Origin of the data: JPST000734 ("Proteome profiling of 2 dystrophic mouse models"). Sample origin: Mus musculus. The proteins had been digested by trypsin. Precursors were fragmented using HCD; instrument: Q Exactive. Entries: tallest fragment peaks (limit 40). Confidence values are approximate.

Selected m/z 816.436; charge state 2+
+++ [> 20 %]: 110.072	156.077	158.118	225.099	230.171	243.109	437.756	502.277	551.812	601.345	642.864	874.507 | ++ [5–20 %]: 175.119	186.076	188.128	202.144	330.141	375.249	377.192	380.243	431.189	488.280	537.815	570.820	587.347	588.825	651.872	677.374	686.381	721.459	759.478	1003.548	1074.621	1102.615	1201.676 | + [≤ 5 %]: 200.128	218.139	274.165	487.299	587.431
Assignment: (+229.16)-K(+229.16)GDDEVVTSSH
Chance of being right: 99%
PTMs: a TMT 6/10/11-plex tag on the N-terminus and a TMT 6/10/11-plex tag on K1; Elemental formula: C63[13C]8H116N16[15N]2O25; Explained intensity: 67%; Backbone bonds with an ion: 9 of 10; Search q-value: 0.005; Protein match: Titin (Ttn, A2ASS6); Species: Mus musculus; Measured neutral mass: 1630.857 Da; Stretches of unproven order: G2-D3
What each peak is: imm(H) = 110.072 | y1 = 156.077 | y2-H2O = 225.099 | cleaved tag = 230.171 | y2 = 243.109 | y3 = 330.141 | y4 = 431.189 | b5²⁺ = 502.277 | b6²⁺ = 551.812 | b1 = 587.431 | b7²⁺ = 601.345 | b8-H2O²⁺ = 642.864 | b8²⁺ = 651.872 | b9-H2O²⁺ = 686.381 | b3 = 759.478 | b4 = 874.507 | b5 = 1003.548 | a6 = 1074.621 | b6 = 1102.615 | b7 = 1201.676